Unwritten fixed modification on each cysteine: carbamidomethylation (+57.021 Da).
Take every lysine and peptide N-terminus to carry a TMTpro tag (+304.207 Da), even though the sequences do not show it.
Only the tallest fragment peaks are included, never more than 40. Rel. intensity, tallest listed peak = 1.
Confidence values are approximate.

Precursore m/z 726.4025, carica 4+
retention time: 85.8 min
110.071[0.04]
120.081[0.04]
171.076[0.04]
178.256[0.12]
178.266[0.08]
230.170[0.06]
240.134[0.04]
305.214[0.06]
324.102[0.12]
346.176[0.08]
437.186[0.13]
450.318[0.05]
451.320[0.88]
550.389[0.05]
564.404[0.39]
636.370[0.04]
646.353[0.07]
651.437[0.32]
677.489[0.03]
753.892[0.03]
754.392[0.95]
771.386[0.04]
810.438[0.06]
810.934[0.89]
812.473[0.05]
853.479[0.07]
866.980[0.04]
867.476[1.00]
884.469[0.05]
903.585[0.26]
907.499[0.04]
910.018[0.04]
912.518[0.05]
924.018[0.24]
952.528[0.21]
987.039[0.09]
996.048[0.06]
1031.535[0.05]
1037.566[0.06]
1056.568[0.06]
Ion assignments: {"867.476": "b13^2+", "754.392": "b11^2+", "810.934": "b12^2+", "451.320": "y1", "564.404": "y2", "651.437": "y3", "924.018": "b14^2+", "952.528": "b15^2+", "987.039": "b16-18^2+", "646.353": "b9^2+", "996.048": "b16^2+", "1056.568": "y7", "305.214": "cleaved tag", "1037.566": "b17-18^2+", "912.518": "y5", "636.370": "b3"}
ID: TVMVGDRLDTDILLGSTCSLK
Confidence: very high
Mods: only the fixed ones
Chemical formula: C112[13C]14H218N28[15N]4O40S2
Precursor error: +0.3 ppm
Explained intensity: 77%
Backbone bonds with an ion: 11 of 20
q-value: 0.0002
Protein: Glycerol-3-phosphate phosphatase (Pgp, Q8CHP8)
Residues: 255-275
Protein's organism: Mus musculus
Precursor neutral mass: 2901.581 Da
Order not fixed by the main ion series: T1-M3, V4-D9, T10-D11, T17-C18

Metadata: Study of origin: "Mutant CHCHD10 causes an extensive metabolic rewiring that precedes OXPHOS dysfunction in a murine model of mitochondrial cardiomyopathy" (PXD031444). The origin of the sample is Mus musculus. Sample details: material: heart. Digestion enzyme: trypsin. Note that the data were acquired on Orbitrap Fusion Lumos with HCD fragmentation.